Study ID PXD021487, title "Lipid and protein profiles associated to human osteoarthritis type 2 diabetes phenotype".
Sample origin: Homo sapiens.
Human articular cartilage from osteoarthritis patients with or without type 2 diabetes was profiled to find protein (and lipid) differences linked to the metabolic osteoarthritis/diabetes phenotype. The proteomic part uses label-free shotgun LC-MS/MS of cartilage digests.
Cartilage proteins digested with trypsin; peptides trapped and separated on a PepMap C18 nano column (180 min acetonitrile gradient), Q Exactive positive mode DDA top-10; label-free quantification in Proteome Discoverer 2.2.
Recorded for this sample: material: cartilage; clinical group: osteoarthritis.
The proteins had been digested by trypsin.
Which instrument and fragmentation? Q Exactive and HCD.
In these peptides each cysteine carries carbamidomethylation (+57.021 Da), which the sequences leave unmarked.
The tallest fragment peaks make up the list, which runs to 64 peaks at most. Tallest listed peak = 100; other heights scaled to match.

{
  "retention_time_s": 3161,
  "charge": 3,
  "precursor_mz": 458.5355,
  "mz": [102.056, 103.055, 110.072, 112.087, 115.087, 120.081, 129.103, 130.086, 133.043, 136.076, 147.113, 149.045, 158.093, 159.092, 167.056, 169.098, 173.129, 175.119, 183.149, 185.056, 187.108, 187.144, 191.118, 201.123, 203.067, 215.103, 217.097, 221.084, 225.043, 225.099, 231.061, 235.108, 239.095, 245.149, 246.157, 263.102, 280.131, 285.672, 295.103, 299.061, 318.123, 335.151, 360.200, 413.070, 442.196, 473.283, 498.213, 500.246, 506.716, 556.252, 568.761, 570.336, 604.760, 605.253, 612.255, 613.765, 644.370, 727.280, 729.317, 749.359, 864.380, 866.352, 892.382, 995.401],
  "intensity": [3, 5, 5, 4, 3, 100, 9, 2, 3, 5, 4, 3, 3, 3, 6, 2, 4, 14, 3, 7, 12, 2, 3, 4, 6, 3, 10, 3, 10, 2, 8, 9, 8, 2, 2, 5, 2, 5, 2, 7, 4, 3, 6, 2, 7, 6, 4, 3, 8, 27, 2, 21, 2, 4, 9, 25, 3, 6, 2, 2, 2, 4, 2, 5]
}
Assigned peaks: 102.06 -> immonium E | 112.09 -> immonium R-NH3 | 120.08 -> immonium F | 133.04 -> immonium C(cam) | 136.08 -> immonium Y | 158.09 -> y1-NH3 | 175.12 -> y1 | 187.11 -> internal DV-CO | 215.10 -> internal DV | 235.11 -> a2 | 263.10 -> b2 | 318.12 -> y2-NH3 | 335.15 -> y2 | 442.20 -> y6^2 | 498.21 -> y3 | 500.25 -> internal DVER | 506.72 -> y7^2 | 556.25 -> y8^2 | 604.76 -> y9-H2O^2 | 605.25 -> y9-NH3^2 | 612.26 -> y4 | 613.77 -> y9^2 | 727.28 -> y5 | 866.35 -> y6-NH3 | 995.40 -> y7-NH3
Sequence: FDVERDNYCR (0.99)
Modified residues: only the fixed ones
Elemental formula: C57H84N18O20S
Error: +1.2 ppm
Intensity explained: 60%
Backbone bonds with an ion: 9 of 9
Source protein: Procollagen C-endopeptidase enhancer 2 (PCOLCE2, Q9UKZ9)
Position in protein: 200-209
Observed mass: 1372.585 Da
Order taken from the database: none